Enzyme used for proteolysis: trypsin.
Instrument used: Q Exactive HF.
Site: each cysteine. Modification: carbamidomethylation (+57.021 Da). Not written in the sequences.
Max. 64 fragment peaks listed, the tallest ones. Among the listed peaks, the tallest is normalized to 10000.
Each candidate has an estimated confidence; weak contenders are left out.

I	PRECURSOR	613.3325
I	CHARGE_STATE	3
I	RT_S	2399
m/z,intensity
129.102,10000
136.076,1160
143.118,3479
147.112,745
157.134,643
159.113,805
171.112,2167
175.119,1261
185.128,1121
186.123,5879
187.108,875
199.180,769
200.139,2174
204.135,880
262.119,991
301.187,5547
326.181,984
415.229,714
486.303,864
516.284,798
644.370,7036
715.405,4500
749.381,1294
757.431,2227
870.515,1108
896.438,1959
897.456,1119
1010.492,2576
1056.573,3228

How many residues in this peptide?
18 residues in total.

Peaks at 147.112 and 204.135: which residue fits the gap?
The gap equals 57.023 and corresponds to glycine (G), which has a residue mass of 57.021.

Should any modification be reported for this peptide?
No, there is none to report.

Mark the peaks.
y1+ +K: 147.112
y2+ +G: 204.135
y3+ +P: 301.187
y5+ +GK: 486.303
y7+ +GT: 644.370
y8+ +A: 715.405
b2+ +VS: 187.108
b7+: 749.381
b8+ +F: 896.438
b9+ +N: 1010.492
y1-H2O+: 129.102
y2-H2O+: 186.123
a2+: 159.113
int(IA-CO): 157.134
int(IA): 185.128
int(FN): 262.119

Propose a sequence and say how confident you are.
* VSDKTAFFNIAGTGKPGK	confident
Probably co-isolated: AVGELIQNQVR/2 at m/z 613.85, with b2+ 171.112, y1+ 175.119, y4+ 516.284, y6+ 757.431, y7+ 870.515, y9+ 1056.573